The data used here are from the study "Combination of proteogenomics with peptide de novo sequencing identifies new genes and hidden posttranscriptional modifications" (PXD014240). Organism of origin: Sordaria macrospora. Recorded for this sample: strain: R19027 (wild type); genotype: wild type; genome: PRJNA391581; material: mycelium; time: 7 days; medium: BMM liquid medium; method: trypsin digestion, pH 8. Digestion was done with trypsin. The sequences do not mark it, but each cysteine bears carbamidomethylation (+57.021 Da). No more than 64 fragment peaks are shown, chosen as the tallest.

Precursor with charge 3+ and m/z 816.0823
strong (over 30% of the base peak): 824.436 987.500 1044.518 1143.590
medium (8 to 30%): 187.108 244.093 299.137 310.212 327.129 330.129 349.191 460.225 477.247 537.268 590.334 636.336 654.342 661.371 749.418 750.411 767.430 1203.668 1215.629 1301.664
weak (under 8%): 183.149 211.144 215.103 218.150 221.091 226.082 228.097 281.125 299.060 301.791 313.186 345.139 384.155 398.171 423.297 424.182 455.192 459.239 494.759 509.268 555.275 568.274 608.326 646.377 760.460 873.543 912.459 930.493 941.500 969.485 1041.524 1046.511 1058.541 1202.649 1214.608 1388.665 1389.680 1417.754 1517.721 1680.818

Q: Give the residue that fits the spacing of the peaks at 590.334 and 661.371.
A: Spacing 71.037 -> alanine (A), residue mass 71.037.

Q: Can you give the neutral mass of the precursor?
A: 2445.225 Da, from (m/z − 1.00728) × 3.

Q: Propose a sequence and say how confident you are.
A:
1) ENTPLVIYGASSAVGYYALQMAK (very high, 99%)

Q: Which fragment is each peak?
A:
183.149 int(PL-CO)
211.144 int(PL)
218.150 y2
221.091 int(YG)
226.082 b2-H2O
244.093 b2
310.212 int(PLV)
313.186 int(ALQ)
327.129 b3-H2O
345.139 b3
349.191 y3
384.155 int(GYY)
398.171 int(YYA)
423.297 int(PLVI)
424.182 b4-H2O
455.192 int(GYYA)
459.239 y4-H2O
460.225 y4-NH3
477.247 y4
537.268 b5-H2O
555.275 b5
590.334 y5
636.336 b6-H2O
654.342 b6
661.371 y6
749.418 b7-H2O
750.411 b7-NH3
767.430 b7
824.436 y7
930.493 b8
987.500 b9
1041.524 b10-NH3
1044.518 y9
1058.541 b10
1143.590 y10
1214.608 y11
1301.664 y12
1388.665 y13
1389.680 y13 13C

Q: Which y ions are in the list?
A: y2, y3, y4, y5, y6, y7, y9, y10, y11, y12 and y13.

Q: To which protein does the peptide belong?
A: Enoyl reductase (ER) domain-containing protein (SMACR_06438, A0A8S8ZKD0), residues 149 to 171.

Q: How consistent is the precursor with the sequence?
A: The error is 0.0 ppm, given a calculated m/z of 816.0823.

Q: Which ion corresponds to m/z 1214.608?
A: The peak at m/z 1214.608 is the ion y11, which here means the last 11 residues (AVGYYALQMAK), charge 1+.